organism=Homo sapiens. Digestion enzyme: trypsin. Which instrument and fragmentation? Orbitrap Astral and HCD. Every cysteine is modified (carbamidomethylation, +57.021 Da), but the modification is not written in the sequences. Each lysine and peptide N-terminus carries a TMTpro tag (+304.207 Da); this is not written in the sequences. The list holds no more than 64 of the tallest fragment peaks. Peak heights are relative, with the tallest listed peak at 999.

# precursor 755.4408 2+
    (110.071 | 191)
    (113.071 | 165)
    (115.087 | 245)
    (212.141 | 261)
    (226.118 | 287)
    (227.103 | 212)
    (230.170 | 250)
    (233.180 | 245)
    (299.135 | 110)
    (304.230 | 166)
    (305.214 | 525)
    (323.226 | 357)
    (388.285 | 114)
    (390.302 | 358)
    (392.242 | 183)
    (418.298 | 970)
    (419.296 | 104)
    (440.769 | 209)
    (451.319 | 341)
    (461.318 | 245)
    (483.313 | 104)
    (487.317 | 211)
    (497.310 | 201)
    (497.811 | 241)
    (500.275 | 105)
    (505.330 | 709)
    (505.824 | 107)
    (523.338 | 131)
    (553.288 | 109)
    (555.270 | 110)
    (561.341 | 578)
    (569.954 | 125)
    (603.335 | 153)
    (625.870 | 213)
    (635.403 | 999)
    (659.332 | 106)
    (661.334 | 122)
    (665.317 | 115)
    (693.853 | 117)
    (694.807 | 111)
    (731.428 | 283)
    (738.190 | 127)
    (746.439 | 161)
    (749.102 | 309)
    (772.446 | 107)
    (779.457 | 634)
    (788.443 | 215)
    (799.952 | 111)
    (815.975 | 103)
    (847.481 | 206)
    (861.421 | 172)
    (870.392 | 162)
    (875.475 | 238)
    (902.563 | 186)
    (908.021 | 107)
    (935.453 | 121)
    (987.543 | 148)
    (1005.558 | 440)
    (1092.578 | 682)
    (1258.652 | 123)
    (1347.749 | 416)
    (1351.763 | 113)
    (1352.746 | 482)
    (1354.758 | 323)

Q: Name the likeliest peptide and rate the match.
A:
- LSPEGSPSK, 0.99

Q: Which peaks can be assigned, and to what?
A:
305.214  tag ion
390.302  a_1
418.298  b_1
451.319  y_1
487.317  b_2-H2O
505.330  b_2
635.403  y_3
731.428  b_4
746.439  prec-H2O++
779.457  y_5
788.443  b_5
847.481  a_6
875.475  b_6
987.543  y_7-H2O
1005.558  y_7
1092.578  y_8

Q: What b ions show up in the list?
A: b1, b2, b4, b5 and b6.

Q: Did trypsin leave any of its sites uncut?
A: No missed sites.